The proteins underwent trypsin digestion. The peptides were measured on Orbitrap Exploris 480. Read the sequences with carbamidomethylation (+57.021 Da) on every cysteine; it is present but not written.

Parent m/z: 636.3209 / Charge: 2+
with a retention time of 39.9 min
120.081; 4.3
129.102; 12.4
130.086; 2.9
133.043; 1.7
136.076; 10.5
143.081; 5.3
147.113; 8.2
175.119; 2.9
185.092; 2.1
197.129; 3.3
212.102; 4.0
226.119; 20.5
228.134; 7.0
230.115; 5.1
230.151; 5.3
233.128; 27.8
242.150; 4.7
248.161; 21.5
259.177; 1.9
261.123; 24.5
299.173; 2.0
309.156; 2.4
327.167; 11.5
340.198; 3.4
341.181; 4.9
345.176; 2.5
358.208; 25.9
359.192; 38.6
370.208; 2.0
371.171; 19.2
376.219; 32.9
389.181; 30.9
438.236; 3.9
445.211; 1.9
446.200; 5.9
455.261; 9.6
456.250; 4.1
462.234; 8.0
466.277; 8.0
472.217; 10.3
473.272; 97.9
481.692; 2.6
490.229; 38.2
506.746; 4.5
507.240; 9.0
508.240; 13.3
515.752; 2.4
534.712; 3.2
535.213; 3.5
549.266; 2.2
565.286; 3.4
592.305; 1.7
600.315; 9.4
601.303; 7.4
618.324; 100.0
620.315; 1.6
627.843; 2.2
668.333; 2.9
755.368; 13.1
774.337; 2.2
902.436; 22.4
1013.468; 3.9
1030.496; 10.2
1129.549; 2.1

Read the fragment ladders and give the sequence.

The precursor at m/z 636.3209 with charge 2+ has a neutral mass of 1270.627 Da.

For the y series, read from the C-terminus and start from water plus a proton (19.018):
y1 147.113: +128.095 = K
y3 466.277: +319.164 = tentatively R + Y, order unknown
y5 668.333: +202.056 = tentatively D + S, order unknown
y6 755.368: +87.035 = S
y7 902.436: +147.068 = F
y8 1030.496: +128.060 = Q
MH+ minus the last y ion: 241.14 = tentatively L/I + Q, order unknown

b ladder from the N-terminus, baseline proton = 1.007:
b2 143.081: +142.074 = tentatively A + A
b3 242.150: +99.069 = V
b4 370.208: +128.058 = Q

So far the sequence reads <142.074>VQFS<202.056><319.164>K, with masses in place of the unread parts.

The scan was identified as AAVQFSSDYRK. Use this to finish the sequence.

142.074 = AA (calculated 142.074)
202.056 = SD (calculated 202.059)
319.164 = YR (calculated 319.164)
Total: 1270.631 Da calculated, 1270.627 Da from the precursor.

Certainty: secure, 99%
Assigned peaks: 902.436: y7 | 755.368: y6 | 129.102: y1-H2O | 136.076: immonium Y | 1030.496: y8 | 507.240: y8-NH3²⁺ | 147.113: y1 | 466.277: y3 | 143.081: b2 | 242.150: b3 | 506.746: y8-H2O²⁺ | 120.081: immonium F | 1013.468: y8-NH3 | 565.286: y9²⁺ | 668.333: y5 | 130.086: y1-NH3 | 515.752: y8²⁺ | 370.208: b4